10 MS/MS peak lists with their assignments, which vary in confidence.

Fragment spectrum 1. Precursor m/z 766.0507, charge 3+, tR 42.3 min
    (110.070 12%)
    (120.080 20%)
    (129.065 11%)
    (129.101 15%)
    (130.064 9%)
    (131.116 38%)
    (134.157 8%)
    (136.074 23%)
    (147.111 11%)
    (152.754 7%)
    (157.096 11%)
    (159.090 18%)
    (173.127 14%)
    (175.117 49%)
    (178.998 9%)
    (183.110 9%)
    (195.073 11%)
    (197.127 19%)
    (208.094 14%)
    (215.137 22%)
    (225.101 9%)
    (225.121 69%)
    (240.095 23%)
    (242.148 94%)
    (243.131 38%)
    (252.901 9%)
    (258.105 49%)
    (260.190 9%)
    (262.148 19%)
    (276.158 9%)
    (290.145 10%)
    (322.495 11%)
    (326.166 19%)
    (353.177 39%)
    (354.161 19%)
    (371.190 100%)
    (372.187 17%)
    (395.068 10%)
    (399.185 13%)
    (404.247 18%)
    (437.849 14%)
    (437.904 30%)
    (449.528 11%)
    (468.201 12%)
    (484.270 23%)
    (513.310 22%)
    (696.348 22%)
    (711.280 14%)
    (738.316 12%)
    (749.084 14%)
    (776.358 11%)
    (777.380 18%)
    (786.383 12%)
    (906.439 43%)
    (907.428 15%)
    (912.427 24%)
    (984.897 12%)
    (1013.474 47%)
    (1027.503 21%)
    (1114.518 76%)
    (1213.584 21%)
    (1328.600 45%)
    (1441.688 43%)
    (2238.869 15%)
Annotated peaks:
m/z 147.111: y_1+
m/z 276.158: y_2+
m/z 404.247: y_3+
m/z 696.348: y_5+
m/z 912.427: y_7+
m/z 1013.474: y_8+
m/z 1114.518: y_9+
m/z 1213.584: y_10+
m/z 1328.600: y_11+
m/z 1441.688: y_12+
m/z 906.439: y_15++
m/z 1027.503: y_17++
m/z 242.148: b_2+
m/z 371.190: b_3+
m/z 484.270: b_4+
m/z 129.101: y_1-H2O+
m/z 225.121: b_2-NH3+
m/z 353.177: b_3-H2O+
m/z 354.161: b_3-NH3+
m/z 215.137: int EI-CO
m/z 240.095: int QE-H2O
m/z 243.131: int EI
m/z 258.105: int QE
m/z 136.074: immonium Y
Candidates, best first: {"IQEIIEQLDVTTSEYEKEK via the M+1 peak": 0.90}

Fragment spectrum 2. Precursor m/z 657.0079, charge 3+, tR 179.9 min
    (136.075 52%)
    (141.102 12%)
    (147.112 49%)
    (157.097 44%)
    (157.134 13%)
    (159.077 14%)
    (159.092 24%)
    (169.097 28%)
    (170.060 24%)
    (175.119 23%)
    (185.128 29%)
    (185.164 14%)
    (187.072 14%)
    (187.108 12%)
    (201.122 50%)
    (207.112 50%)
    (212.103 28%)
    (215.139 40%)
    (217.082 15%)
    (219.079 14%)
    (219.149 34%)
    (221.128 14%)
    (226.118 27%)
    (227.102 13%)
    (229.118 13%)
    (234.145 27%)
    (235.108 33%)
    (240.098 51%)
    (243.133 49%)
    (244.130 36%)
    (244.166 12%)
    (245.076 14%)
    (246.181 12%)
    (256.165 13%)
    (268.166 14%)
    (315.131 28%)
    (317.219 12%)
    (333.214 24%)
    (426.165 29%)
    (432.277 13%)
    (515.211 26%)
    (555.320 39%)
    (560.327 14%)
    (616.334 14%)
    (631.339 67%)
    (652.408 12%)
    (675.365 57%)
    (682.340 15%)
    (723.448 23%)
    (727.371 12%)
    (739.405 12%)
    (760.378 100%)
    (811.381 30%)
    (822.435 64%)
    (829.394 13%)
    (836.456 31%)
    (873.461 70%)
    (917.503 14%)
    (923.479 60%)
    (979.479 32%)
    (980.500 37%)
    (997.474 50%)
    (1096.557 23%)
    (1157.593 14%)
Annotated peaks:
m/z 147.112: y_1+
m/z 246.181: y_2+
m/z 317.219: y_3+
m/z 631.339: y_6+
m/z 760.378: y_7+
m/z 873.461: y_8+
m/z 245.076: b_2+
m/z 829.394: b_7+
m/z 997.474: b_9+
m/z 1096.557: b_10+
m/z 682.340: b_6-H2O+
m/z 811.381: b_7-H2O+
m/z 979.479: b_9-H2O+
m/z 217.082: a_2+
m/z 268.166: int PAV
m/z 315.131: int AQN[Deamidated]
Candidates, best first: {"EDLDKVEPAVIEAQN[Deamidated]AVK": 0.65, "EDLDKVEPAVIEAQ[Deamidated]NAVK": 0.35}
Too few site-determining ions to place the modification firmly.

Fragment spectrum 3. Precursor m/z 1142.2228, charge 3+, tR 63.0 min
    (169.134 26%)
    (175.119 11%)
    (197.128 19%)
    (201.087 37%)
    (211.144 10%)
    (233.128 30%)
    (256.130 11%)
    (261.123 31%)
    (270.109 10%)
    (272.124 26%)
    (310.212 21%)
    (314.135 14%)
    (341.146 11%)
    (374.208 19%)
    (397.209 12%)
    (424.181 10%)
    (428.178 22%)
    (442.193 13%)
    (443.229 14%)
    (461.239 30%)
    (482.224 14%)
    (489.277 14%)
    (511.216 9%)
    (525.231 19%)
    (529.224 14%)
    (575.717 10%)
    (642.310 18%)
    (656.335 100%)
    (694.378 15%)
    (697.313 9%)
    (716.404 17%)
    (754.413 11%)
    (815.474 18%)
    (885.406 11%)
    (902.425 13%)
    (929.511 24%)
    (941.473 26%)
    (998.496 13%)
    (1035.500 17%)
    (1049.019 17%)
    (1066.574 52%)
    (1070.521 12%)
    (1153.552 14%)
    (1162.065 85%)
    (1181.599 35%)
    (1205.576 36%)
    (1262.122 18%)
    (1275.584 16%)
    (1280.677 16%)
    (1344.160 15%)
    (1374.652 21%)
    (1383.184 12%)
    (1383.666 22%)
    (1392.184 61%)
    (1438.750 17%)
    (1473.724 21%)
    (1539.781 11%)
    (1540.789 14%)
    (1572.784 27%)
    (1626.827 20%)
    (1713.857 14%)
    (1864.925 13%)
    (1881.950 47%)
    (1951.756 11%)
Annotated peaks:
m/z 175.119: y_1+
m/z 489.277: y_4+
m/z 716.404: y_6+
m/z 815.474: y_7+
m/z 929.511: y_8+
m/z 1066.574: y_9+
m/z 1181.599: y_10+
m/z 1280.677: y_11+
m/z 1438.750: y_13+
m/z 1539.781: y_14+
m/z 1626.827: y_15+
m/z 1713.857: y_16+
m/z 1881.950: y_18+
m/z 941.473: y_18++
m/z 998.496: y_19++
m/z 1049.019: y_20++
m/z 1162.065: y_22++
m/z 1205.576: y_23++
m/z 1262.122: y_24++
m/z 1392.184: y_26++
m/z 201.087: b_2+
m/z 272.124: b_3+
m/z 642.310: b_7+
m/z 902.425: b_9+
m/z 1864.925: y_18-NH3+
m/z 1153.552: y_22-NH3++
m/z 1383.184: y_26-H2O++
m/z 1383.666: y_26-NH3++
m/z 341.146: b_4-H2O+
m/z 428.178: b_5-H2O+
m/z 525.231: b_6-H2O+
m/z 169.134: int PV-CO
m/z 197.128: int PV
m/z 233.128: int PY-CO
m/z 256.130: int PAS
m/z 261.123: int PY
m/z 314.135: int SPE
m/z 374.208: int PYL
m/z 442.193: int PETN
m/z 461.239: int PYLS
m/z 1540.789: y_14+ 13C
Candidates, best first: {"AEASSPVPYLSPETNPASSTSAVN[Deamidated]HNVNLTNVR": 0.99}

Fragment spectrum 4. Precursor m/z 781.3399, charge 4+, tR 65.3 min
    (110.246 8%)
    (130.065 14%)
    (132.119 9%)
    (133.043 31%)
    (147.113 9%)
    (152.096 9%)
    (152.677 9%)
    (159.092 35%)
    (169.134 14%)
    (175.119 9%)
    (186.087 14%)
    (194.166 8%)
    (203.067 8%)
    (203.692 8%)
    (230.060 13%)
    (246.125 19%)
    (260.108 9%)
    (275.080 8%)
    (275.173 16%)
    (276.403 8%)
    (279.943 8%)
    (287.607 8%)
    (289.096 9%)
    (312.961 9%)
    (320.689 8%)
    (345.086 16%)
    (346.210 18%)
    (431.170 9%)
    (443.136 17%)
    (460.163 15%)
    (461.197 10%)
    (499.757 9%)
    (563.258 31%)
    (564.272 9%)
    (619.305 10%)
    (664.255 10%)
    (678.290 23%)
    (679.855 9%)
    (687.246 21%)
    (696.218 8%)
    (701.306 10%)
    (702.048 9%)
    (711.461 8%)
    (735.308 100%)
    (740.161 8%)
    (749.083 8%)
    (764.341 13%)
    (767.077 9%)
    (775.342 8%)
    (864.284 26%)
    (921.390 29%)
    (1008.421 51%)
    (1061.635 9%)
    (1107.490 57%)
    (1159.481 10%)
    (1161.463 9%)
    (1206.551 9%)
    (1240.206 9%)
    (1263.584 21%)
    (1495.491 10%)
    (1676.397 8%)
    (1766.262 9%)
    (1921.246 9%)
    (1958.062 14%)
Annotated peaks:
m/z 147.113: y_1+
m/z 275.173: y_2+
m/z 346.210: y_3+
m/z 563.258: y_5+
m/z 678.290: y_6+
m/z 735.308: y_7+
m/z 921.390: y_8+
m/z 461.197: y_8++
m/z 1008.421: y_9+
m/z 1107.490: y_10+
m/z 1206.551: y_11+
m/z 1263.584: y_12+
m/z 203.067: b_2+
m/z 864.284: b_9+
m/z 1159.481: b_12+
m/z 345.086: b_3-H2O+
m/z 186.087: int QG
m/z 260.108: int VC[Carbamidomethyl]
m/z 275.080: int C[Carbamidomethyl]N
m/z 289.096: int C[Carbamidomethyl]Q
m/z 431.170: int VC[Carbamidomethyl]NG
m/z 460.163: int C[Carbamidomethyl]NGQ
m/z 133.043: immonium C(cam)
m/z 159.092: immonium W
Candidates, best first: {"DSC[Carbamidomethyl]QGDSGGPVVC[Carbamidomethyl]NGQLQGVVSWGDGC[Carbamidomethyl]AQK": 0.90}

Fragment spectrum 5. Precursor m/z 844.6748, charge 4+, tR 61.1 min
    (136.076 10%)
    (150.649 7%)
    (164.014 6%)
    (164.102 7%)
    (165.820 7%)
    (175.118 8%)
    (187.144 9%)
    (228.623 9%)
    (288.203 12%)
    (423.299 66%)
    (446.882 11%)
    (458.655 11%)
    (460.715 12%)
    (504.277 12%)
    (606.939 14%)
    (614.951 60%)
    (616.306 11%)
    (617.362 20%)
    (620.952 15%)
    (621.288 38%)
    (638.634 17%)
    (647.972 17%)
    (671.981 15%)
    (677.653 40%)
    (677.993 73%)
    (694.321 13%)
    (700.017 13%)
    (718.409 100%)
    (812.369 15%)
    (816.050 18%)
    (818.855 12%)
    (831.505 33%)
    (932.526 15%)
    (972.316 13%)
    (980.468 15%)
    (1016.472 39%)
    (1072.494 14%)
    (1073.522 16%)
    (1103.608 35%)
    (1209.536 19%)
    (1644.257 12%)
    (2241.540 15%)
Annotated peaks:
m/z 175.118: y_1+
m/z 288.203: y_2+
m/z 504.277: y_4+
m/z 617.362: y_5+
m/z 718.409: y_6+
m/z 831.505: y_7+
m/z 932.526: y_8+
m/z 1103.608: y_10+
m/z 1072.494: b_8+
m/z 1209.536: b_9+
m/z 620.952: b_14+++
m/z 980.468: b_15++
m/z 677.653: b_16+++
m/z 136.076: immonium Y
m/z 677.993: b_16+++ 13C
Candidates, best first: {"RVMEETYYHHIYHTVAIEGNTLTLSEIR": 0.90}

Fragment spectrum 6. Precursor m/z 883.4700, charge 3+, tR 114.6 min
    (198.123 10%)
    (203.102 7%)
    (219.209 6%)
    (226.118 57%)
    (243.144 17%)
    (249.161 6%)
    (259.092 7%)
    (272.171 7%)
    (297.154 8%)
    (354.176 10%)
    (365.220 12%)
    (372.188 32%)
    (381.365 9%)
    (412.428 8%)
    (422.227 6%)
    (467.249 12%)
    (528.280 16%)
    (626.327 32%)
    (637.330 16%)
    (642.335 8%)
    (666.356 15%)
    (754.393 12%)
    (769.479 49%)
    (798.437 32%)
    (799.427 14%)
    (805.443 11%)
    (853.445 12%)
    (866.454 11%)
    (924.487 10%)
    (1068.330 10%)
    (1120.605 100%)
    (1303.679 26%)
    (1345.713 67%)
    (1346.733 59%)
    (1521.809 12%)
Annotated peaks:
m/z 626.327: y_6+
m/z 754.393: y_7+
m/z 853.445: y_8+
m/z 924.487: y_9+
m/z 1120.605: y_11+
m/z 1345.713: y_13+
m/z 243.144: b_2+
m/z 372.188: b_3+
m/z 637.330: b_6+
m/z 467.249: b_9++
m/z 226.118: b_2-NH3+
m/z 354.176: b_3-H2O+
m/z 297.154: int PAQ
m/z 666.356: int PAQQLQ
Candidates, best first: {"NKEPPAPAQQLQPQPVAVQGPEPAR via the M+1 peak": 0.80}

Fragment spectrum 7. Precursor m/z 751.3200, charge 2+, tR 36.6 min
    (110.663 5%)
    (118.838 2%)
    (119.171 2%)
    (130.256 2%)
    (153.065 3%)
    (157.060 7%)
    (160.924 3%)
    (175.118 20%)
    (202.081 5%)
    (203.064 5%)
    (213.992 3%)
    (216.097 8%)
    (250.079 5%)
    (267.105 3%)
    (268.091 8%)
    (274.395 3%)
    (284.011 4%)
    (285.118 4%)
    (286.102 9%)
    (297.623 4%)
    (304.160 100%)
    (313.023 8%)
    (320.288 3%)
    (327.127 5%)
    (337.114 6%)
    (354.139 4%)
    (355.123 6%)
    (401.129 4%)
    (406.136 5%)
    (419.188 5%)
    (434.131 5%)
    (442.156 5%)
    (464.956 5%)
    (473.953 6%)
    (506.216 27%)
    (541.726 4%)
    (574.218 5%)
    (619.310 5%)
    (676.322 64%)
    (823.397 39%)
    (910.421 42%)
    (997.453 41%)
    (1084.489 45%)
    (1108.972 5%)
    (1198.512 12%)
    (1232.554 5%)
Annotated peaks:
m/z 175.118: y_1+
m/z 304.160: y_2+
m/z 419.188: y_3+
m/z 506.216: y_4+
m/z 619.310: y_5+
m/z 676.322: y_6+
m/z 823.397: y_7+
m/z 910.421: y_8+
m/z 997.453: y_9+
m/z 1084.489: y_10+
m/z 1198.512: y_11+
m/z 203.064: b_2+
m/z 286.102: b_3-H2O+
m/z 401.129: b_4-NH3+
m/z 574.218: b_6-H2O+
m/z 202.081: int NS
m/z 216.097: int TN
Candidates, best first: {"N[Deamidated]STNSSSFGLSDER": 0.95, "NSTN[Deamidated]SSSFGLSDER": 0.05}
Too few site-determining ions to place the modification firmly.

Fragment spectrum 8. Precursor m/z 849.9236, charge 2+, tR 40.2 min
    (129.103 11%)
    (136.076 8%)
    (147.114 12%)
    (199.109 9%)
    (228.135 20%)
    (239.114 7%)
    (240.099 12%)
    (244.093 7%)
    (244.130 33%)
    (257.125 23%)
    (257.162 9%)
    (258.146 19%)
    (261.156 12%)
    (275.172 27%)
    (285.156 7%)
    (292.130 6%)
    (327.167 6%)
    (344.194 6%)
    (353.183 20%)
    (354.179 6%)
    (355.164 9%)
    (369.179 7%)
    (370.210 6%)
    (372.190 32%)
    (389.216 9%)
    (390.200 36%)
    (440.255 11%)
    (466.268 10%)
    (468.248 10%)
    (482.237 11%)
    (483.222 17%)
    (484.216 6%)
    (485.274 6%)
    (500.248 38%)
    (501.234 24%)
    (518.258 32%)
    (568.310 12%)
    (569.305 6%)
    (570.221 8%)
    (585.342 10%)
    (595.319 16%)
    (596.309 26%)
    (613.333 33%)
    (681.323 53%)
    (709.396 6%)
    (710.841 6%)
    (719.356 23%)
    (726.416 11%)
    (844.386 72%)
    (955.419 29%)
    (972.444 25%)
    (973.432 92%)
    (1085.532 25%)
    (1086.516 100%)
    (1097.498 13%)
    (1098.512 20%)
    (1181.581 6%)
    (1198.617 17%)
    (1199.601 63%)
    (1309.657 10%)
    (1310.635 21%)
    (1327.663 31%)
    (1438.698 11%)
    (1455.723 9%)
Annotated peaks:
m/z 147.114: y_1+
m/z 275.172: y_2+
m/z 390.200: y_3+
m/z 518.258: y_4+
m/z 681.323: y_5+
m/z 844.386: y_6+
m/z 973.432: y_7+
m/z 1086.516: y_8+
m/z 1199.601: y_9+
m/z 1327.663: y_10+
m/z 1455.723: y_11+
m/z 244.130: b_3+
m/z 372.190: b_4+
m/z 500.248: b_5+
m/z 613.333: b_6+
m/z 726.416: b_7+
m/z 1181.581: b_10+
m/z 1309.657: b_11+
m/z 129.103: y_1-H2O+
m/z 257.162: y_2-H2O+
m/z 258.146: y_2-NH3+
m/z 501.234: y_4-NH3+
m/z 955.419: y_7-H2O+
m/z 1310.635: y_10-NH3+
m/z 1438.698: y_11-NH3+
m/z 719.356: y_11-H2O++
m/z 354.179: b_4-H2O+
m/z 355.164: b_4-NH3+
m/z 482.237: b_5-H2O+
m/z 483.222: b_5-NH3+
m/z 595.319: b_6-H2O+
m/z 596.309: b_6-NH3+
m/z 709.396: b_7-NH3+
m/z 344.194: a_4+
m/z 585.342: a_6+
m/z 228.135: int VQ
m/z 244.093: int QD
m/z 257.125: int QQ
m/z 285.156: int GVQ
m/z 292.130: int YQ
m/z 370.210: int QQL
m/z 570.221: int YYQD
m/z 136.076: immonium Y
Candidates, best first: {"SGVQQLIQ[Deamidated]YYQDQK": 0.99}

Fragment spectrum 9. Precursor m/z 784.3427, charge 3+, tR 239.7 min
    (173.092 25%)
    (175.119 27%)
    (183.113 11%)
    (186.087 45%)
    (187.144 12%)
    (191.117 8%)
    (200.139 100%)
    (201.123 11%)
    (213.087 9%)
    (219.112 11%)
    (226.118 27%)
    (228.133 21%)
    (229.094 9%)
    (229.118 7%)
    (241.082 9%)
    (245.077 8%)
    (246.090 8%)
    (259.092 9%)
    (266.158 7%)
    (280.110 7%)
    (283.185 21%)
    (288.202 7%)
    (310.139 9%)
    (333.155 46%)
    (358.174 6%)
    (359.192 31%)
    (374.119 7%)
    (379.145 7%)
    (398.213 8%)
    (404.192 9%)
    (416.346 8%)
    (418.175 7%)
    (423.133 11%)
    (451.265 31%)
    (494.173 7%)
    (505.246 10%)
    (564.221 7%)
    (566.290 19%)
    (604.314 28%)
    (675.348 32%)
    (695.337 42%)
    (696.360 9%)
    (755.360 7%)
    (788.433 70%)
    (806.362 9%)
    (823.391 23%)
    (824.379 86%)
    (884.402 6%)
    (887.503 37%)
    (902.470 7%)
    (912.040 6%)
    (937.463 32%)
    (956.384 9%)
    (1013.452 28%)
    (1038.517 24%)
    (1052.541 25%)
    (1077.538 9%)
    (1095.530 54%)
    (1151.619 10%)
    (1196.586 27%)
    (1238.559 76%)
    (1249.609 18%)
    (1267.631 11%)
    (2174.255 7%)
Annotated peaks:
m/z 175.119: y_1+
m/z 288.202: y_2+
m/z 451.265: y_3+
m/z 566.290: y_4+
m/z 695.337: y_5+
m/z 824.379: y_6+
m/z 937.463: y_7+
m/z 1038.517: y_8+
m/z 1095.530: y_9+
m/z 1196.586: y_10+
m/z 1267.631: y_11+
m/z 186.087: b_2+
m/z 333.155: b_3+
m/z 404.192: b_4+
m/z 564.221: b_5+
m/z 806.362: y_6-H2O+
m/z 1249.609: y_11-H2O+
m/z 374.119: int DEE
m/z 379.145: int FAC[Carbamidomethyl]
m/z 423.133: int C[Carbamidomethyl]FD
m/z 494.173: int AC[Carbamidomethyl]FD
Candidates, best first: {"NAFAC[Carbamidomethyl]FDEEATGTIQ[Deamidated]EDYLR": 0.99}

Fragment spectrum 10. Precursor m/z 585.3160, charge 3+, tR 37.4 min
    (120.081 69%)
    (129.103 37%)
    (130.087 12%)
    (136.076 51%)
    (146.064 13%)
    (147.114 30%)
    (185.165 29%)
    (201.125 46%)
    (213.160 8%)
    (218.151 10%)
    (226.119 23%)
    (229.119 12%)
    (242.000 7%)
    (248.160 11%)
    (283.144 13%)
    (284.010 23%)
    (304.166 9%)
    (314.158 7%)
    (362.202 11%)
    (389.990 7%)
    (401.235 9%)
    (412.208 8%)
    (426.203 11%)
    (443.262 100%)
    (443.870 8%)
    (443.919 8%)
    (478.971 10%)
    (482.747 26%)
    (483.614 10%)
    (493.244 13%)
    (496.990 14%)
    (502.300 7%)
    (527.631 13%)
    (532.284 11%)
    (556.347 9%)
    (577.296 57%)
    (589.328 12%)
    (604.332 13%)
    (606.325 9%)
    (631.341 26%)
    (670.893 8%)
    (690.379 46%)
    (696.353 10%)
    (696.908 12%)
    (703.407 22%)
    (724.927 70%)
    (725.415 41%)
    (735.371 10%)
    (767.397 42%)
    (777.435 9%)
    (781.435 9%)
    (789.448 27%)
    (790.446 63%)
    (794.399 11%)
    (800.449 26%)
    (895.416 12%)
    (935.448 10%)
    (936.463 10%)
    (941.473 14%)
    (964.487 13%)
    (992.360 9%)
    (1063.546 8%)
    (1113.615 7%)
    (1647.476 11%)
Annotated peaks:
m/z 147.114: y_1+
m/z 248.160: y_2+
m/z 362.202: y_3+
m/z 577.296: y_5+
m/z 690.379: y_6+
m/z 789.448: y_7+
m/z 724.927: y_13++
m/z 483.614: y_13+++
m/z 790.446: y_14++
m/z 589.328: b_10++
m/z 129.103: y_1-H2O+
m/z 130.087: y_1-NH3+
m/z 443.262: y_8-NH3++
m/z 781.435: y_14-H2O++
Candidates, best first: {"[Carbamyl]-MMGHRPVLVLSQNTK": 0.90}

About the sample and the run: The sample derives from Homo sapiens. Enzymatic digestion was performed using trypsin. Fragment ions were generated by HCD.